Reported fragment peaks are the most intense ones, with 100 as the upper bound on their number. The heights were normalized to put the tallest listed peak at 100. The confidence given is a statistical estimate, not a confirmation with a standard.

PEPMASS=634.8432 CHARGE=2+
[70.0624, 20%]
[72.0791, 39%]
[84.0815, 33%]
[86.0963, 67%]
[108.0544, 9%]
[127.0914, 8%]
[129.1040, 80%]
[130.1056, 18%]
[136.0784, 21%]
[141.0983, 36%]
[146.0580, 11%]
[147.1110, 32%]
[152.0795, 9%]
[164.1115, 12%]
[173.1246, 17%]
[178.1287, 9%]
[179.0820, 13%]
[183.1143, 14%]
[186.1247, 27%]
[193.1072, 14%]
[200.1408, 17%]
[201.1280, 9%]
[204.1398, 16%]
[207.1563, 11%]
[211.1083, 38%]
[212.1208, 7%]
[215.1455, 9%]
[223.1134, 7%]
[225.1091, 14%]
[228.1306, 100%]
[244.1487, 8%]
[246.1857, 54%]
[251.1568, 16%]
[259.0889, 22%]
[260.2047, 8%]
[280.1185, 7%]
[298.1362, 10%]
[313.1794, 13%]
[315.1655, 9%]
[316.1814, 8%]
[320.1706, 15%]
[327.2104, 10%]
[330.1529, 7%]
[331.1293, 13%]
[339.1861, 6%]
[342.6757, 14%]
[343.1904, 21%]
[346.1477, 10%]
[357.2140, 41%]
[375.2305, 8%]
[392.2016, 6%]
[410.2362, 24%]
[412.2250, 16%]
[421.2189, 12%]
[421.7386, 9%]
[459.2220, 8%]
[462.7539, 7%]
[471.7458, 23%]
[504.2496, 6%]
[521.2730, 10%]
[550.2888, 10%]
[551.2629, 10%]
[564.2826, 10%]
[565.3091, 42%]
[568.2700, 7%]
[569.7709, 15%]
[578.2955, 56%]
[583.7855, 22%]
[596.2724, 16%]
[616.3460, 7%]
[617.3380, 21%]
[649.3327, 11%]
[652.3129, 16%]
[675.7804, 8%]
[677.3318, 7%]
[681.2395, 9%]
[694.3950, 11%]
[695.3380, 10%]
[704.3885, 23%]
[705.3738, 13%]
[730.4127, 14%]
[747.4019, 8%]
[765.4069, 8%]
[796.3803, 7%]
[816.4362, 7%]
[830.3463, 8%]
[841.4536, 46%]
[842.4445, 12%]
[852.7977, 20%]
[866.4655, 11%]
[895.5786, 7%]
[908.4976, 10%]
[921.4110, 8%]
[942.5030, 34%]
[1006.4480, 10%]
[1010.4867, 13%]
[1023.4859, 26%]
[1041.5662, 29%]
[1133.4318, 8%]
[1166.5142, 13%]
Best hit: INVTHSLEEVK - secure, 99%
Modified residues: none; Formula: C55H93N15O19; Monoisotopic mass: 1267.6772 Da; Mass error: -4.2 ppm; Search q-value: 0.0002; Taxon: Apis mellifera; Neutral mass: 1267.672 Da; Cleavage: one end was not made by the enzyme; Order not shown by the fragments: none
Peaks accounted for: 228.1306 b2 | 129.1040 y1-H2O | 86.0963 Imm-L/I | 578.2955 y10(2+) | 246.1857 y2 | 841.4536 y7 | 565.3091 b5 | 357.2140 y3-H2O | 72.0791 Imm-V | 211.1083 b2-NH3 | 942.5030 y8 | 84.0815 Imm-K-NH3 | 147.1110 y1 | 1041.5662 y9 | 1023.4859 b9 | 410.2362 b4-H2O | 471.7458 y8(2+) | 704.3885 y6 | 259.0889 int EE | 617.3380 y5 | 130.1056 y1-H2O isotope | 200.1408 a2 | 652.3129 b6 | 412.2250 y7-H2O(2+) | 569.7709 y10-NH3(2+) | 842.4445 y7 isotope | 421.2189 y7(2+) | 1006.4480 b9-NH3 | 327.2104 b3 | 521.2730 y9(2+) | 315.1655 int NVT | 375.2305 y3 | 747.4019 b7-H2O | 765.4069 b7 | 462.7539 y8-H2O(2+) | 504.2496 y4

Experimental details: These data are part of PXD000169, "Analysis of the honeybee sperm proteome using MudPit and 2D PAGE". In terms of species, the sample is from Apis mellifera. The study catalogues the proteins of honeybee sperm. Sperm was separated from seminal fluid of pooled ejaculates from sexually mature males and analysed by 2D PAGE with LC-MS of spots and by gel-free MudPIT. Experimental condition: material: sperm; time: adult male, 2-3 weeks after emergence; method: MudPIT, strong cation exchange then C18, Agilent QTOF. Cleavage enzyme: trypsin.